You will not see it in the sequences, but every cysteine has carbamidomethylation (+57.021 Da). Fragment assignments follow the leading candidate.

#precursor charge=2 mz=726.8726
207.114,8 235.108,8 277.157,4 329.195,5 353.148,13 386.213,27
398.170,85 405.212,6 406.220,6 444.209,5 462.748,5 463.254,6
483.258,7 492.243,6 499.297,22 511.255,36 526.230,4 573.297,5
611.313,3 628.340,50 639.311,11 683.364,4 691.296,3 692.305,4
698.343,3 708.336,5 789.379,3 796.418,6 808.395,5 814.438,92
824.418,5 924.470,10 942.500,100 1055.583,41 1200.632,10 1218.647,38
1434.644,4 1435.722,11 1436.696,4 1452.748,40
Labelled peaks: {"a2": 207.11, "b2": 235.11, "y3": 329.20, "y4": 386.21, "b3": 398.17, "internal YIQ": 405.21, "internal QSVE": 444.21, "y9-H2O²⁺": 462.75, "y9-H2O²⁺ isotope": 463.25, "a4": 483.26, "internal YIQS": 492.24, "y5": 499.30, "b4": 511.26, "y6-NH3": 611.31, "y6": 628.34, "b5": 639.31, "y12²⁺": 683.36, "b6-H2O": 708.34, "b7-NH3": 808.40, "y8": 814.44, "y9": 942.50, "y10": 1055.58, "y11-H2O": 1200.63, "y11": 1218.65, "precursor": 1452.75}
Candidate peptides: {"SFYIQSVEIGGPR": "very strong"}
Modifications: none | Chemical formula: C66H101N17O20 | Monoisotopic mass: 1451.7409 Da | Explained intensity: 88% | From protein: 3-deoxy-8-phosphooctulonate synthase (Amuc_0676, B2UPX8) | Protein positions: 2-14 | Residues the ladder does not order: S6-V7, G11-R13

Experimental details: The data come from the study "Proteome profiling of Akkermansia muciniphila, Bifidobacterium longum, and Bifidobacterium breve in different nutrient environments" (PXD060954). Sample organism: Akkermansia muciniphila ATCC BAA-835. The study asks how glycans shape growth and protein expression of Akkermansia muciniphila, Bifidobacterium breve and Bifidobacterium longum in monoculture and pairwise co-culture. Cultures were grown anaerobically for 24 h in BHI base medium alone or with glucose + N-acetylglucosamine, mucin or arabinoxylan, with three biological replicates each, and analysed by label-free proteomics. Sample details: strain: ATCC BAA-835; treatment: monoculture; medium: BHI base medium; material: cell pellet; time: 24 h. Enzyme: trypsin. The spectra were recorded on timsTOF Pro.